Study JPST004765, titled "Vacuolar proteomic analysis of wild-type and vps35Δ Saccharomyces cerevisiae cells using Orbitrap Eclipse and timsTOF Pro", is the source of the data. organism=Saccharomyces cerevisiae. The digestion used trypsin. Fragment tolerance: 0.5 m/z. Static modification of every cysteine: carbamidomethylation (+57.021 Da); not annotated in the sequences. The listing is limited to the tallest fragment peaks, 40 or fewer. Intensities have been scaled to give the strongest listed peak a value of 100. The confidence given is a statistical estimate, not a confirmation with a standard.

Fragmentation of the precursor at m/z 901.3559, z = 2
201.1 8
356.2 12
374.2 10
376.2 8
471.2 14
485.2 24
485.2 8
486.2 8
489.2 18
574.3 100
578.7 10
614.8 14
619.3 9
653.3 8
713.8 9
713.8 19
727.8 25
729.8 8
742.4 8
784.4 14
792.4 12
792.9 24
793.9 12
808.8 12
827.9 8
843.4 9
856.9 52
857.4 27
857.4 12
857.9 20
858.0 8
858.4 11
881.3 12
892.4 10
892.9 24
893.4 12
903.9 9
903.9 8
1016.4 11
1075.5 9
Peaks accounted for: 201.1 is y2-H2O | 356.2 is b3-H2O | 374.2 is b3 | 471.2 is b4-H2O | 489.2 is b4 | 574.3 is y5 | 856.9 is b14^2 | 892.4 is parent-H2O^2 | 1016.4 is b8
Sequence: EEDDYLHNPDPEEEA (confidence 99%)
Molecular formula: C75H104N18O34 | Theoretical neutral mass: 1800.6962 Da | Mass error: +0.6 ppm | Bond coverage: 5 of 14 | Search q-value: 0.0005 | Protein: Beta-glucan synthesis-associated protein KRE6 (KRE6, P32486) | Taxon: Saccharomyces cerevisiae | Neutral mass: 1800.697 Da